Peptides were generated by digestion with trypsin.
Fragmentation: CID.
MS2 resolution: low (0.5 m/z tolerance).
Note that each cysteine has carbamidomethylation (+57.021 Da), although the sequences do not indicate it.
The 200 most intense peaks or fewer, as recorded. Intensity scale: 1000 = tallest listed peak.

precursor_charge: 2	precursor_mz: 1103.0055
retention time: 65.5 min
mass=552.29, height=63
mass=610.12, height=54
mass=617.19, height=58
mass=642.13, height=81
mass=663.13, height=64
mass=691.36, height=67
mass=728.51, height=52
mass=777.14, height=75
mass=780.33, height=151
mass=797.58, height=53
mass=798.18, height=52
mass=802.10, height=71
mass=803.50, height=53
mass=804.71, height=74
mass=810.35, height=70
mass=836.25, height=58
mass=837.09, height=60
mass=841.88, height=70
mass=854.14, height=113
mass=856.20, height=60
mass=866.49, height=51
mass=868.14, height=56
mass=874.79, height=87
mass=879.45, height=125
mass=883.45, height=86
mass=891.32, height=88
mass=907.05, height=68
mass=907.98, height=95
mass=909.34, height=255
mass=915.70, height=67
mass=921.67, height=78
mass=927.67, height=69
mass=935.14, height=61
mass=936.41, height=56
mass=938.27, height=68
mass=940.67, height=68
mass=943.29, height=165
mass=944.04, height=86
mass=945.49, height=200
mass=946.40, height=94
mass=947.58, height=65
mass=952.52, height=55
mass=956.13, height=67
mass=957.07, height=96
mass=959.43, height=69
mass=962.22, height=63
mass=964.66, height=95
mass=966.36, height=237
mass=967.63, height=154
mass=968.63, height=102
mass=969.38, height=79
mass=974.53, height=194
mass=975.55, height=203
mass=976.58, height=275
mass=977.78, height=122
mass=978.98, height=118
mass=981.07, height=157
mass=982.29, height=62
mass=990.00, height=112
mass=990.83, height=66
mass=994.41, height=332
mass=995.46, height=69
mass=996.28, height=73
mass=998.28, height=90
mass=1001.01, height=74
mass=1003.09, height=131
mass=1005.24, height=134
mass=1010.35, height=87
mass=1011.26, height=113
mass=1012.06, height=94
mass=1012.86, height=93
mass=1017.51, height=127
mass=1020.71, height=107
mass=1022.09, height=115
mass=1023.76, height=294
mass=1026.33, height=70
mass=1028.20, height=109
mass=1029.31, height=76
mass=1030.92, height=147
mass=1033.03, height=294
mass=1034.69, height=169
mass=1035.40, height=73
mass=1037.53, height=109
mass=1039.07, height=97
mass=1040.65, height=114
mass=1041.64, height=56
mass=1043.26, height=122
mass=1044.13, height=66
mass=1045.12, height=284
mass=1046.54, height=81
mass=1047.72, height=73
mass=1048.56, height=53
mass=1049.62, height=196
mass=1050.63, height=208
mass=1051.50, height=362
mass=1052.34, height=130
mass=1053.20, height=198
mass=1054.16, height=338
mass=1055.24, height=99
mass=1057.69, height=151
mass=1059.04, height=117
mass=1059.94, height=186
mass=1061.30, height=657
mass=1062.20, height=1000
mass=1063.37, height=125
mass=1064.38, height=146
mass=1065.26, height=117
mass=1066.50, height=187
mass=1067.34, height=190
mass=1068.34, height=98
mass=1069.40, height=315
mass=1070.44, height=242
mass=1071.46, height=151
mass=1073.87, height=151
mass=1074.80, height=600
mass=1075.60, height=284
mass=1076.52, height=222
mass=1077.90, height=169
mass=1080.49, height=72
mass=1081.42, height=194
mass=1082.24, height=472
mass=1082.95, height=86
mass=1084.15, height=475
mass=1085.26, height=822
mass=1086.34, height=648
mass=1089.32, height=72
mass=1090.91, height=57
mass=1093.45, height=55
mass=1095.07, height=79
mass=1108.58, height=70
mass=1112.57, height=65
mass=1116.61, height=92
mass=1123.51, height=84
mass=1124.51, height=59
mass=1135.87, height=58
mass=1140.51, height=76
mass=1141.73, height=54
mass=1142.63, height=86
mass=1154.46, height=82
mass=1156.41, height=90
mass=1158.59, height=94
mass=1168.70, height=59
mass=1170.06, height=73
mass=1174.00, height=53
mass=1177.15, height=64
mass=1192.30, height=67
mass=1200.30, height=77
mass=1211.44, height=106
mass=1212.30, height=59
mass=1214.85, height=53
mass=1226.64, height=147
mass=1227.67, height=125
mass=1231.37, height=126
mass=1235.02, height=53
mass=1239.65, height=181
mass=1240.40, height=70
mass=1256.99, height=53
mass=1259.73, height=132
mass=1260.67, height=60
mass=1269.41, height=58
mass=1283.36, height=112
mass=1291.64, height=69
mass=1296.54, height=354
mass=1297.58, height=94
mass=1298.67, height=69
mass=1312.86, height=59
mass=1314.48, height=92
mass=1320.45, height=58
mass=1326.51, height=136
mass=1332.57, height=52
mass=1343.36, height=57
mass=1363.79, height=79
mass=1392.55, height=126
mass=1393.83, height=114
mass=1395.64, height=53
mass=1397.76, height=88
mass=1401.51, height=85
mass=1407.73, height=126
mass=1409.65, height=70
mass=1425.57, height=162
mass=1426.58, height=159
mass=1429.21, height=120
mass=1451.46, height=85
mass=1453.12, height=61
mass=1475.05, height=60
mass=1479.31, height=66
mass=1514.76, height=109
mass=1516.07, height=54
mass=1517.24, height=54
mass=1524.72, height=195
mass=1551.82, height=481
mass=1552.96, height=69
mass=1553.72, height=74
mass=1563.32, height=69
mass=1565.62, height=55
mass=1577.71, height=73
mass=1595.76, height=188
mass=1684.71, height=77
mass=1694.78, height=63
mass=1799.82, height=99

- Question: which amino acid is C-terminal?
  Residue: lysine (K).

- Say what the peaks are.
  691.36 y7; 879.45 y9; 994.41 y10; 1051.50 y11; 1239.65 y13; 1296.54 y14; 1425.57 y15; 1524.72 y16; 1595.76 y17; 1694.78 y18; 1003.09 y20(2+); 780.33 b7; 909.34 b8; 966.36 b9; 1154.46 b11; 1211.44 b12; 1326.51 b13; 1684.71 b17; 1799.82 b18; 1577.71 y17-H2O; 891.32 b8-H2O; 1395.64 b14-H2O; 1069.40 a10; 995.46 y10+i; 1052.34 y11+i; 1212.30 b12+i; 1297.58 y14+i; 1426.58 y15+i

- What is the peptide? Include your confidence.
    EAYFVAVEGMGGDSTGLDSTAK: 0.98

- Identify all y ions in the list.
  y7, y9, y10, y11, y13, y14, y15, y16, y17, y18 and y20.

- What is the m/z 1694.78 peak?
  The annotation at m/z 1694.78 is y18, which stands for the last 18 residues (VAVEGMGGDSTGLDSTAK), charge 1+.